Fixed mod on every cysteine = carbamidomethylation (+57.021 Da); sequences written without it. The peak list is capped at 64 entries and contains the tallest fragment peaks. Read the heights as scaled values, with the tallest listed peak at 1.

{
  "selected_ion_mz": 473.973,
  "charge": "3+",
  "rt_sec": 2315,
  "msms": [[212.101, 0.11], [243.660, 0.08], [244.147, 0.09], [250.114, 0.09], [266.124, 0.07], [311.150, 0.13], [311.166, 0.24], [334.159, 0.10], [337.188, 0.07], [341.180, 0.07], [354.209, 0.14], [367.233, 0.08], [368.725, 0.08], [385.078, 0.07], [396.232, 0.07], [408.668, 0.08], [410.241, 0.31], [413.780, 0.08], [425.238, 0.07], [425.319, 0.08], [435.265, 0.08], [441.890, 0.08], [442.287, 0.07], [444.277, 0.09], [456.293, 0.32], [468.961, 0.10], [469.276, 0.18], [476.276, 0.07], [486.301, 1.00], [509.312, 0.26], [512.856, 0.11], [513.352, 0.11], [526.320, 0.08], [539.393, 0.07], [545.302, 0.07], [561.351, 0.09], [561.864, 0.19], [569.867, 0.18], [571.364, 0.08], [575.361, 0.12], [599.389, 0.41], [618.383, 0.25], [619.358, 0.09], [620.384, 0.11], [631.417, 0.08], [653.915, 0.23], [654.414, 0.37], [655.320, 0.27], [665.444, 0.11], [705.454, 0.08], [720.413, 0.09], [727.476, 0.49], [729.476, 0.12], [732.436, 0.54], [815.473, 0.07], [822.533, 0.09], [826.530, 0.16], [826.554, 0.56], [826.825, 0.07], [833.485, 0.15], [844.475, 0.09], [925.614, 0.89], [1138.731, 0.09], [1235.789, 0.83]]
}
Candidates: {"IAPNVVVKIPLTR": 0.99}
Modified residues: none
Elemental formula: C66H118N18O16
Monoisotopic mass: 1418.8973 Da
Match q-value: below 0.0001
Protein match: Probable transaldolase (tal, B8H6D3)
Species: Caulobacter vibrioides
Precursor neutral mass: 1418.897 Da
Stretches of unproven order: P10-R13
Ions assigned:
m/z 486.301: y4
m/z 243.660: y4++
m/z 599.389: y5
m/z 727.476: y6
m/z 826.554: y7
m/z 413.780: y7++
m/z 925.614: y8
m/z 512.856: y9++
m/z 1138.731: y10
m/z 569.867: y10++
m/z 1235.789: y11
m/z 618.383: y11++
m/z 653.915: y12++
m/z 396.232: b4
m/z 469.276: y4-NH3
m/z 561.351: y10-NH3++
m/z 410.241: internal-PNVV
m/z 509.312: internal-PNVVV
m/z 513.352: y9++ M+1
m/z 654.414: y12++ M+1

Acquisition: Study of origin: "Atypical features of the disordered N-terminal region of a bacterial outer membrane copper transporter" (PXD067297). This sample is of Caulobacter vibrioides NA1000 origin. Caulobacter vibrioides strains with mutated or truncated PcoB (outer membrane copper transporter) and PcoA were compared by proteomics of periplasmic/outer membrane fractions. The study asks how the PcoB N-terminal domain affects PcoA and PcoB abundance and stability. Experimental condition: strain: NA1000; medium: PYE. Digested with trypsin. Acquired on timsTOF Pro.